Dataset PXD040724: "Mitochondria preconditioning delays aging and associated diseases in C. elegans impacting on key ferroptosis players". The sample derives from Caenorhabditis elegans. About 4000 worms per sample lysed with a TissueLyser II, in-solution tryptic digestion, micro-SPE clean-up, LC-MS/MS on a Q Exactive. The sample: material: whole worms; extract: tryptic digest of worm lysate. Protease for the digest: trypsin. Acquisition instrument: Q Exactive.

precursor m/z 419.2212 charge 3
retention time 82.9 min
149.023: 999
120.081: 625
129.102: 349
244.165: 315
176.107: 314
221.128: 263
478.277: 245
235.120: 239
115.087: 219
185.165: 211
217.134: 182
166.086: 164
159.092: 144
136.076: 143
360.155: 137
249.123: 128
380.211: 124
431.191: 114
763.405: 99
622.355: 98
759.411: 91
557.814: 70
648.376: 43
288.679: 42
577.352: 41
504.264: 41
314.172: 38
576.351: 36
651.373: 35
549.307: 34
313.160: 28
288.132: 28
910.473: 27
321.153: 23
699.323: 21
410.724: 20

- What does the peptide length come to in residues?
  11 residues in total.

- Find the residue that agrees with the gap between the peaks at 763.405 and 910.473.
  Difference 147.068, in line with phenylalanine (F) (residue mass 147.068).

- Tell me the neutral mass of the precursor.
  1254.642 Da, the result of (m/z minus 1.00728) times 3.

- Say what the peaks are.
  120.081 → F immonium
129.102 → y1-H2O
221.128 → a2
244.165 → y2
249.123 → b2
360.155 → internal PFD
431.191 → internal PFDA
478.277 → y4
504.264 → y9++
577.352 → y5
648.376 → y6
763.405 → y7
910.473 → y8

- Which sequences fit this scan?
  - FTPFDAVPHPK	firm, 99%

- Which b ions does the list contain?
  b2.